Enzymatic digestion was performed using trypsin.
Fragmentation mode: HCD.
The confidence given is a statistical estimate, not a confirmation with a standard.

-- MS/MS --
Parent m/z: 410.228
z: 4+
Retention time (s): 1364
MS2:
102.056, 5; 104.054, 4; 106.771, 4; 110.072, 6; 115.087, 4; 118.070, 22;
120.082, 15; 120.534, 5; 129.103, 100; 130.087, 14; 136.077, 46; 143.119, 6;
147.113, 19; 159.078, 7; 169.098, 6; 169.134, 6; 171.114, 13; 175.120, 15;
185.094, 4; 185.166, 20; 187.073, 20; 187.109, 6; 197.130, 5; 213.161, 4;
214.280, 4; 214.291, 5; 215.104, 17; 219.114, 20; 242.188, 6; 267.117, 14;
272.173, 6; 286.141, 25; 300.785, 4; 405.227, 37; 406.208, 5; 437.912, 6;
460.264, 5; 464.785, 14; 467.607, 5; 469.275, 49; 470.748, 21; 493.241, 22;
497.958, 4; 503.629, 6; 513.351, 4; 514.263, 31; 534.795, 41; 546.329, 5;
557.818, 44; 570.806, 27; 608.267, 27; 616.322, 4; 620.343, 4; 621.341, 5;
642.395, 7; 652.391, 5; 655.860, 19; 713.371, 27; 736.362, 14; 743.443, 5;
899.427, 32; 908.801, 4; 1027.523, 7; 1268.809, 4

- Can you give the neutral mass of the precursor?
  The neutral mass is 1636.883 Da, from (m/z − 1.00728) × 4.

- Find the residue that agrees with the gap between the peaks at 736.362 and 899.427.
  Between the peaks lies a gap of 163.065, matching tyrosine (Y), for which the residue mass is 163.063.

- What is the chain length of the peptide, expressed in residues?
  Residue count: 15.

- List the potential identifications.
  IVDAVIKYKDSSSGR
How sure: near certain
Lower-ranked matches: nothing close

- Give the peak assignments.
  136.077	imm. Y
175.120	y1
185.166	a2
213.161	b2
286.141	internal-VDA
406.208	y4
493.241	y5
514.263	y9(2+)
570.806	y10(2+)
608.267	y6
620.343	y11(2+)
655.860	y12(2+)
713.371	y13(2+)
736.362	y7
899.427	y8
1027.523	y9